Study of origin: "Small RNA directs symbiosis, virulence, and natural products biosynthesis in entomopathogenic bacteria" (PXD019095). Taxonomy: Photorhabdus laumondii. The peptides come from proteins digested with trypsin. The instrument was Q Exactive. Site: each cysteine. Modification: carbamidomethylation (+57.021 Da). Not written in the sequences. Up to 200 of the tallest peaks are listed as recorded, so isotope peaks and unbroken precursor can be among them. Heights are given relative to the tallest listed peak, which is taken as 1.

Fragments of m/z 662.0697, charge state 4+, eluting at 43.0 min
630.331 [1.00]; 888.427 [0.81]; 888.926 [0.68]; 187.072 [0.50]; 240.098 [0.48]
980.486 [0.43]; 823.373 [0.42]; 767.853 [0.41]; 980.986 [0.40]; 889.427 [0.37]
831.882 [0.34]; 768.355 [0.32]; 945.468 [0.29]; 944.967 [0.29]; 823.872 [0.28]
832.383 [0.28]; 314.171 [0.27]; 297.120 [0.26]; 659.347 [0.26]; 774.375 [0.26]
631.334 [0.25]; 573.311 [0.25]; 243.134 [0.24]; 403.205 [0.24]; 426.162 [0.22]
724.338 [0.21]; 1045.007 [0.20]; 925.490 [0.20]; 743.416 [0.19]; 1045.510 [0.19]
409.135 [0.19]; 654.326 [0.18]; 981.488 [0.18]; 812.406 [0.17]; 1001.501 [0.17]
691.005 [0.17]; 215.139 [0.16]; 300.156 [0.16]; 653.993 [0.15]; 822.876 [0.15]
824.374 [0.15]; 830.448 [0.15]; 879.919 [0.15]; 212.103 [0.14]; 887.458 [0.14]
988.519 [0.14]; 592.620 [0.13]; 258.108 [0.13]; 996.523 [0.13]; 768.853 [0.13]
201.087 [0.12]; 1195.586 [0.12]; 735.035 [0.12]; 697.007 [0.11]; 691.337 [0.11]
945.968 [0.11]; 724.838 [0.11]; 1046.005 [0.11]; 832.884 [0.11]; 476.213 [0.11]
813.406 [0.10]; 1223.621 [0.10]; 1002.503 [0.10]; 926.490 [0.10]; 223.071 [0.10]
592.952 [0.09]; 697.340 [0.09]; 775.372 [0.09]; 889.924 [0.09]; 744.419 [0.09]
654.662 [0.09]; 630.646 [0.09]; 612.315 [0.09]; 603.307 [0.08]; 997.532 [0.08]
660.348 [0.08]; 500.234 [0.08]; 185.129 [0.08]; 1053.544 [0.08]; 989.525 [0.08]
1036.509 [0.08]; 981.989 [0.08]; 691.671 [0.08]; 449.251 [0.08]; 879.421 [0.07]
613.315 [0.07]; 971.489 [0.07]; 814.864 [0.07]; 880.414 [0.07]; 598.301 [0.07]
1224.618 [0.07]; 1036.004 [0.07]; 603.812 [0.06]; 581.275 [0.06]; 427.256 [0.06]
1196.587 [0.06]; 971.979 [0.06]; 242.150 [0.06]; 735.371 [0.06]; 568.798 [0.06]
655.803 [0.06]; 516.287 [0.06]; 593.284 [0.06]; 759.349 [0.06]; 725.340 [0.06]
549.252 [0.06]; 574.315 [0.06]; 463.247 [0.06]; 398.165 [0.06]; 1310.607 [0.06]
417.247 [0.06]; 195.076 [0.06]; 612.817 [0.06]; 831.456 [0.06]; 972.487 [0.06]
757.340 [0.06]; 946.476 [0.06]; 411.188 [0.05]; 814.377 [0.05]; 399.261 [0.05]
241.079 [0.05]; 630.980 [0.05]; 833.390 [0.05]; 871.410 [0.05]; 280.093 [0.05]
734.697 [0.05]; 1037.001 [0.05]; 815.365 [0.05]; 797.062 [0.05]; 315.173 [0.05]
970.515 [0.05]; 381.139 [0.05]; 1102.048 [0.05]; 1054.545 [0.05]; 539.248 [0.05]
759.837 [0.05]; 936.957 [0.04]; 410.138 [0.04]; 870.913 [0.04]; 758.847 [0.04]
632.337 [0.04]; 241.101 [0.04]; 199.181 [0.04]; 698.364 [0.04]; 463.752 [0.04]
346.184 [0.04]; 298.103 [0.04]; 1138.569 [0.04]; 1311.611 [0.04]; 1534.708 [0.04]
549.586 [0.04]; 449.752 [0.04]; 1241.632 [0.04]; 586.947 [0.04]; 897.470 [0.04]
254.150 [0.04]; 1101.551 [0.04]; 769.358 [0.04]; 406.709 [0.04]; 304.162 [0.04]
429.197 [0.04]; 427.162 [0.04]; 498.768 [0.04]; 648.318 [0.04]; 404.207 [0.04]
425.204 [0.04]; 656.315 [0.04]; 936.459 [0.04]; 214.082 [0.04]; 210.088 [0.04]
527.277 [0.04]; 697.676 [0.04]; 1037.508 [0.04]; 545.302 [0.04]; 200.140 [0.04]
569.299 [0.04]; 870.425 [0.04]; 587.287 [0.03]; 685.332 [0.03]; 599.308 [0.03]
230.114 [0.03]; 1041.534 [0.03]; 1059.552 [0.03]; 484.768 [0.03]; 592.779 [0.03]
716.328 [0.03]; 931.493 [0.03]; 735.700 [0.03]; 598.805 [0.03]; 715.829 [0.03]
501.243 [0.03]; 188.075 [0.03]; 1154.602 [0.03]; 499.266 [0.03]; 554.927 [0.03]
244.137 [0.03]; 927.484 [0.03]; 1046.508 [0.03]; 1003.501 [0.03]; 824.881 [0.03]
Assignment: EQGELEAIIQSHDGHNLDNQLER
Confidence in the match: 99%
Next best: nothing close
Molecular formula: C109H173N35O42; Theoretical neutral mass: 2644.2477 Da; Mass error: +0.7 ppm; Intensity explained: 66%; Organism: Photorhabdus laumondii; Measured neutral mass: 2644.250 Da; Residues the ladder does not order: E1-Q2, G3-E4, E22-R23
Peaks accounted for:
304.162,y2 +ER
417.247,y3 +L
545.302,y4 +Q
659.347,y5 +N
774.375,y6 +D
887.458,y7 +L
1001.501,y8 +N
1138.569,y9 +H
1195.586,y10 +G
598.301,y10++
1310.607,y11 +D
655.803,y11++
724.338,y12++ +H
1534.708,y13 +S
767.853,y13++
831.882,y14++ +Q
554.927,y14+++
888.427,y15++ +I
592.620,y15+++
944.967,y16++ +I
980.486,y17++ +A
653.993,y17+++
1045.007,y18++ +E
697.007,y18+++
1101.551,y19++ +L
734.697,y19+++
258.108,b2 +EQ
757.340,b7
870.425,b8 +I
822.876,b15++
715.829,y12-NH3++
758.847,y13-H2O++
823.373,y14-NH3++
879.421,y15-H2O++
971.489,y17-H2O++
1036.004,y18-H2O++
240.098,b2-H2O
241.079,b2-NH3
297.120,b3-H2O
298.103,b3-NH3
426.162,b4-H2O
539.248,b5-H2O
814.377,b15-NH3++
230.114,a2
187.072,int. GE
201.087,int. EA
215.139,int. EL-CO
243.134,int. EL
300.156,int. GEL
314.171,int. LEA
427.256,int. LEAI
429.197,int. GELE
188.075,int. GE 13C
241.101,b2-H2O 13C
244.137,int. EL 13C
315.173,int. LEA 13C
427.162,b4-H2O 13C
592.952,y15+++ 13C
593.284,y15+++ 13C2
598.805,y10++ 13C
599.308,y10++ 13C2
654.326,y17+++ 13C
654.662,y17+++ 13C2
656.315,y11++ 13C
660.348,y5 13C
697.340,y18+++ 13C
697.676,y18+++ 13C2
716.328,y12-NH3++ 13C
724.838,y12++ 13C
725.340,y12++ 13C2
735.035,y19+++ 13C
735.371,y19+++ 13C2
735.700,y19+++ 13C3
759.349,y13-H2O++ 13C
768.355,y13++ 13C
768.853,y13++ 13C2
769.358,y13++ 13C3
775.372,y6 13C
823.872,y14-NH3++ 13C
824.374,y14-NH3++ 13C2
824.881,y14-NH3++ 13C3
832.383,y14++ 13C
832.884,y14++ 13C2
833.390,y14++ 13C3
879.919,y15-H2O++ 13C
880.414,y15-H2O++ 13C2
888.926,y15++ 13C
889.427,y15++ 13C2
889.924,y15++ 13C3
945.468,y16++ 13C
945.968,y16++ 13C2
946.476,y16++ 13C3
971.979,y17-H2O++ 13C
972.487,y17-H2O++ 13C2
980.986,y17++ 13C
981.488,y17++ 13C2
981.989,y17++ 13C3
1002.503,y8 13C
1003.501,y8 13C2
1036.509,y18-H2O++ 13C
1037.001,y18-H2O++ 13C2
1037.508,y18-H2O++ 13C3
1045.510,y18++ 13C
1046.005,y18++ 13C2
1046.508,y18++ 13C3
1102.048,y19++ 13C
1196.587,y10 13C
1311.611,y11 13C
Likely also present: ALGYHGVNIAGTSLGGIGGNR [z=3] - b2 185.129, b3 242.150, y3 346.184, y4 403.205, y5 516.287, y6 573.311, y7 630.331, b7 698.364, y8 743.416, b8 812.406, y9 830.448, b9 925.490, y10 931.493, y11 988.519, b10 996.523, b11 1053.544, y12 1059.552, b12 1154.602, b13 1241.632